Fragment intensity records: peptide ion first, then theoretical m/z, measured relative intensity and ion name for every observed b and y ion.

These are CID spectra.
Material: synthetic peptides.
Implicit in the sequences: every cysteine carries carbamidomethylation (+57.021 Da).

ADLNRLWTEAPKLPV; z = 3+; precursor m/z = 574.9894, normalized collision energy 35
215.139 / 90 <y(2)>
277.189 / 50 <y(5)++>
300.155 / 20 <b(3)>
312.708 / 20 <y(6)++>
328.223 / 20 <y(3)>
427.753 / 60 <y(8)++>
435.235 / 110 <b(7)++>
456.318 / 10 <y(4)>
485.759 / 120 <b(8)++>
520.792 / 30 <y(9)++>
550.280 / 130 <b(9)++>
553.371 / 600 <y(5)>
585.799 / 130 <b(10)++>
624.408 / 150 <y(6)>
655.385 / 10 <y(11)++>
683.383 / 70 <b(6)>
698.373 / 30 <b(12)++>
712.406 / 60 <y(12)++>
753.451 / 90 <y(7)>
754.915 / 1000 <b(13)++>
768.948 / 90 <y(13)++>
854.498 / 90 <y(8)>
869.463 / 100 <b(7)>
970.510 / 30 <b(8)>
1099.553 / 10 <b(9)>
1170.590 / 20 <b(10)>

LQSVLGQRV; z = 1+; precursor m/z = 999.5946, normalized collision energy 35
329.182 / 30 <b(3)>
402.246 / 30 <y(3)>
428.250 / 70 <b(4)>
459.267 / 80 <y(4)>
541.334 / 50 <b(5)>
572.352 / 110 <y(5)>
598.356 / 50 <b(6)>
671.420 / 140 <y(6)>
726.414 / 80 <b(7)>
758.452 / 180 <y(7)>
882.516 / 1000 <b(8)>
886.510 / 70 <y(8)>

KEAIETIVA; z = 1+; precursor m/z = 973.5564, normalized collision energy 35
329.182 / 20 <b(3)>
442.266 / 40 <b(4)>
571.309 / 90 <b(5)>
645.382 / 10 <y(6)>
672.356 / 100 <b(6)>
785.440 / 970 <b(7)>
845.461 / 10 <y(8)>
884.509 / 1000 <b(8)>

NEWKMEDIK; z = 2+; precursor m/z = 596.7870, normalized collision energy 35
244.093 / 50 <b(2)>
260.197 / 500 <y(2)>
375.224 / 40 <y(3)>
430.172 / 120 <b(3)>
467.192 / 20 <b(7)++>
475.244 / 180 <y(7)++>
504.266 / 60 <y(4)>
539.766 / 30 <y(8)++>
558.267 / 20 <b(4)>
635.307 / 160 <y(5)>
689.308 / 20 <b(5)>
763.402 / 150 <y(6)>
818.350 / 40 <b(6)>
933.377 / 1000 <b(7)>
949.481 / 260 <y(7)>
1046.461 / 80 <b(8)>

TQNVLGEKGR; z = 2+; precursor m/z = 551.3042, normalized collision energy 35
175.119 / 66 <y(1)>
230.114 / 361 <b(2)>
232.140 / 82 <y(2)>
330.195 / 33 <y(6)++>
344.156 / 229 <b(3)>
360.235 / 361 <y(3)>
435.738 / 16 <b(8)++>
436.751 / 262 <y(8)++>
443.225 / 328 <b(4)>
489.278 / 98 <y(4)>
500.780 / 82 <y(9)++>
546.299 / 492 <y(5)>
659.383 / 1000 <y(6)>
742.373 / 66 <b(7)>
758.452 / 295 <y(7)>
872.495 / 656 <y(8)>
927.489 / 49 <b(9)>

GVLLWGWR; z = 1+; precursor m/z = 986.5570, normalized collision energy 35
361.198 / 136 <y(2)>
383.265 / 508 <b(4)>
418.220 / 271 <y(3)>
569.345 / 1000 <b(5)>
604.299 / 661 <y(4)>
626.366 / 746 <b(6)>
717.383 / 508 <y(5)>
812.445 / 661 <b(7)>
830.467 / 475 <y(6)>
929.536 / 119 <y(7)>

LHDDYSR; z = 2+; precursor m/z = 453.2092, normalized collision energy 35
175.119 / 40 <y(1)>
251.150 / 530 <b(2)>
262.151 / 20 <y(2)>
366.177 / 80 <b(3)>
396.667 / 740 <y(6)++>
425.214 / 170 <y(3)>
481.204 / 70 <b(4)>
540.241 / 130 <y(4)>
644.267 / 20 <b(5)>
655.268 / 1000 <y(5)>
731.299 / 40 <b(6)>
792.327 / 20 <y(6)>